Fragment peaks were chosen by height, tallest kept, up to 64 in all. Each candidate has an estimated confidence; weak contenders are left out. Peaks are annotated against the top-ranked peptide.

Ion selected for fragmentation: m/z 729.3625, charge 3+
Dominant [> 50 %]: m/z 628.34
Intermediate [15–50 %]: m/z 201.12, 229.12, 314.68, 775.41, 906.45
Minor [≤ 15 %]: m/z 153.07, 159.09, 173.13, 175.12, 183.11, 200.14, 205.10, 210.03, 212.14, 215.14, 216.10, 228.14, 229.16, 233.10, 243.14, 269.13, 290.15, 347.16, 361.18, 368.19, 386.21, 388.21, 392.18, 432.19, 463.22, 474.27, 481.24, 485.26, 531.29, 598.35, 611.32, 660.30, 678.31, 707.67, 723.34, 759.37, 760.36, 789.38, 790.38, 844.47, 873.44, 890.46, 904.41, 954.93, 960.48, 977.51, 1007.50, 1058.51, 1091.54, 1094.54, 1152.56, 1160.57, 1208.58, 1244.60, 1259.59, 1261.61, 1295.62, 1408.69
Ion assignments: 175.12 (y1), 290.15 (y2), 361.18 (y3), 474.27 (y4), 531.29 (y5), 628.34 (y6), 314.68 (y6^2+), 775.41 (y7), 388.21 (y7^2+), 906.45 (y8), 1007.50 (y9), 1094.54 (y10), 1208.58 (y12), 1295.62 (y13), 1408.69 (y14), 229.12 (b2), 392.18 (b3), 463.22 (b4), 678.31 (b6), 890.46 (b8), 977.51 (b9), 1091.54 (b11), 611.32 (y6-NH3), 660.30 (b6-H2O), 759.37 (b7-H2O), 760.36 (b7-NH3), 873.44 (b8-NH3), 1160.57 (b12-H2O), 1261.61 (b13-H2O), 201.12 (a2), 205.10 (int(TM-CO)), 216.10 (int(NT)), 233.10 (int(TM)), 386.21 (int(ANTV))
Sequences that fit: {"DLYANTVLSGGSTMFPGIADR at M+1": "strong"}
PTMs: none
Monoisotopic mass: 2184.0521 Da
Cleavages seen: 17 of 20
Stretches of unproven order: D1-L2, N5-T6

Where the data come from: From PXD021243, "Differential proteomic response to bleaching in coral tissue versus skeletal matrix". Sample details: organism: Montipora capitata; material: skeletal matrix; treatment: non-bleached. Digestion enzyme: trypsin. Instrument and fragmentation method: Q Exactive, HCD.